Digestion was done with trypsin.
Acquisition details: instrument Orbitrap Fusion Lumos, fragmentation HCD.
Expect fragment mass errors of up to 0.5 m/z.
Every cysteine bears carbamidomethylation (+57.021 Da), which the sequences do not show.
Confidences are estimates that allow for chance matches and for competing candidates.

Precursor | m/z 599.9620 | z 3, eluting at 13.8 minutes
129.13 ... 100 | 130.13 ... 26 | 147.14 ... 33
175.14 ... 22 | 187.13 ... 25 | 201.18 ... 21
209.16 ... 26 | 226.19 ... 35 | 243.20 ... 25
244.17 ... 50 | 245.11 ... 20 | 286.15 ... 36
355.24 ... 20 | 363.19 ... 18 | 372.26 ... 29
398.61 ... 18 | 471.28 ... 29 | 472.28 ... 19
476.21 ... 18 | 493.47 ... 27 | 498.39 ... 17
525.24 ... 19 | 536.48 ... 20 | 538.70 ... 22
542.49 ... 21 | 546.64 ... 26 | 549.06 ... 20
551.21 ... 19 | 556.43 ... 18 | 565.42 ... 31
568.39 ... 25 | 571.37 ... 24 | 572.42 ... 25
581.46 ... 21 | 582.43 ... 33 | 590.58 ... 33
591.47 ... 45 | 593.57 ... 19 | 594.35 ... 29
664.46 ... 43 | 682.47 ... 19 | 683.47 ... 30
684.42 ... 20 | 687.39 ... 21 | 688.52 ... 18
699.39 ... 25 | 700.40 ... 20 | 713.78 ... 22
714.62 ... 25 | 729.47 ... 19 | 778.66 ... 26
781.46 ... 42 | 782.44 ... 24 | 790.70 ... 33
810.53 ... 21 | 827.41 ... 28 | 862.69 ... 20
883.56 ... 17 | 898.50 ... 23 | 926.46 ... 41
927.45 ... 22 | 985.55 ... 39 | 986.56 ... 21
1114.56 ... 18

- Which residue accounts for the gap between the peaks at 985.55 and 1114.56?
  Between the peaks lies a gap of 129.01, matching glutamate (E), for which the residue mass is 129.04.

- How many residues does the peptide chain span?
  Length: 17 residues.

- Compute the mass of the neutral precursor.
  The expression (m/z − 1.00728) × 3 evaluates to 1796.864 Da.

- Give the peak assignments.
  147.14 y1
363.19 y3
571.37 y5
286.15 y5^2+
699.39 y6
827.41 y7
898.50 y8
985.55 y9
493.47 y9^2+
1114.56 y10
593.57 y11^2+
664.46 y13^2+
713.78 y14^2+
778.66 y15^2+
243.20 b2
372.26 b3
471.28 b4
129.13 y1-H2O
226.19 b2-NH3
525.24 b5-NH3
986.56 y9 iso1

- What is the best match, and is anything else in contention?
  NKEVAAAESAQQHASEK
Chance of being right: 99%

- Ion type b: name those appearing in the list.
  b2, b3 and b4.

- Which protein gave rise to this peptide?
  Sorting nexin (A0A913WNZ4), residues 331 to 347.

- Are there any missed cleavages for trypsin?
  1, located after K2.